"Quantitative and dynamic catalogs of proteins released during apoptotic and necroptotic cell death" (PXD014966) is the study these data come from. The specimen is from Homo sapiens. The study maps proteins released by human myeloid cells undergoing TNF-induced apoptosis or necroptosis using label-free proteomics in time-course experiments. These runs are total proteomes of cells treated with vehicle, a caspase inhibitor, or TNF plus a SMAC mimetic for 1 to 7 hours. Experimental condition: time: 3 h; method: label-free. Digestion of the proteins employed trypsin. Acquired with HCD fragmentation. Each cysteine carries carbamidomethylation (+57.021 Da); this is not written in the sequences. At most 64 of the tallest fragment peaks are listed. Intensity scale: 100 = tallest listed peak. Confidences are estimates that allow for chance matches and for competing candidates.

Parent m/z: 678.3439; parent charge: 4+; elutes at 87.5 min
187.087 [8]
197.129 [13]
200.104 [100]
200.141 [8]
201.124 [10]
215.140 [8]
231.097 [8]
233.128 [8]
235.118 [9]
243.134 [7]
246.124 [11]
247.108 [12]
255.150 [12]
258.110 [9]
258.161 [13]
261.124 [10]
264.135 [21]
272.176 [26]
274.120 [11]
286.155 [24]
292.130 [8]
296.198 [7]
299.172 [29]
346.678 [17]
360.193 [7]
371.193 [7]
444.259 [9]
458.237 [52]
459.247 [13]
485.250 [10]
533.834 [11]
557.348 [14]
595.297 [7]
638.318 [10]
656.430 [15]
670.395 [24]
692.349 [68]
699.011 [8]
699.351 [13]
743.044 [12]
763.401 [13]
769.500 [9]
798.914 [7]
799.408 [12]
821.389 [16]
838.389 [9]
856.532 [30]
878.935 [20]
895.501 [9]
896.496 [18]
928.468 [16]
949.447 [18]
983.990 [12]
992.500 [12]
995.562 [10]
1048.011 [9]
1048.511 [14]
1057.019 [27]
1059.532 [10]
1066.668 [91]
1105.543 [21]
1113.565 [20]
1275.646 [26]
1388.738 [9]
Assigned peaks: y4 at 458.24, y5 at 595.30, y6 at 692.35, y6^2 at 346.68, y7 at 821.39, y8 at 949.45, y9 at 1048.51, y10 at 1105.54, y12 at 1275.65, y13 at 1388.74, y14^2 at 763.40, y15^2 at 798.91, y16^2 at 878.94, y17^2 at 928.47, y18^2 at 992.50, y19^2 at 1057.02, y20^2 at 1113.57, b2 at 200.10, b3 at 299.17, b4 at 485.25, y2-18 at 286.16, y18-17^2 at 983.99, y19-18^2 at 1048.01, int(LE-28) at 215.14, int(PH) at 235.12, int(LE) at 243.13, int(EQ) at 258.11, int(LEQ) at 371.19
Assignment: AQVWLEQVCAHLGLGVQEPHPGER (0.99)
Mods: only the fixed ones | Chemical formula: C119H184N36O35S | Calculated monoisotopic mass: 2709.3446 Da | Precursor mass error: +0.7 ppm | Explained intensity: 53% | Bond coverage: 18 of 23 | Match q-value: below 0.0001 | Protein: Nicotinate phosphoribosyltransferase (NAPRT, Q6XQN6) | Organism: Homo sapiens